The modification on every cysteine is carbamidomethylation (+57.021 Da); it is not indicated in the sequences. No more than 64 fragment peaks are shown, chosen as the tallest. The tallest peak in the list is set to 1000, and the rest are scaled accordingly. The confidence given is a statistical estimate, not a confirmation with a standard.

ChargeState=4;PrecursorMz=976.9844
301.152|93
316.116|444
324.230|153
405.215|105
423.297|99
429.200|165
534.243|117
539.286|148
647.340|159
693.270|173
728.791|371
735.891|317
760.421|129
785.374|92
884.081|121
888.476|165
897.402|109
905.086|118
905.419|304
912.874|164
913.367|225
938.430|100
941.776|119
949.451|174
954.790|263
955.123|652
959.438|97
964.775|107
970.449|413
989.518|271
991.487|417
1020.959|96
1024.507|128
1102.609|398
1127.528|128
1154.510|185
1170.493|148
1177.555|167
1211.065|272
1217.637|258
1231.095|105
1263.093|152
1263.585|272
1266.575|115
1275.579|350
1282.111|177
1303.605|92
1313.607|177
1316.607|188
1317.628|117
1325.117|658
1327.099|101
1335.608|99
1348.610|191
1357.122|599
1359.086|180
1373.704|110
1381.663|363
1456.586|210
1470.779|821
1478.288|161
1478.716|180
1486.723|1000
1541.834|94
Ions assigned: no ion series assigned
Top candidate: unassigned

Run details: The biological source of the sample is Homo sapiens. Sample details: strain: HEK293T; material: cells; genotype: overexpression of Flag-tagged human RIPK1; treatment: anti-Flag pull-down of Flag-RIPK1; extract: anti-Flag immunoprecipitate, in-gel tryptic digest. The proteins had been digested by trypsin. Fragment spectra were generated by HCD and measured on Orbitrap Fusion.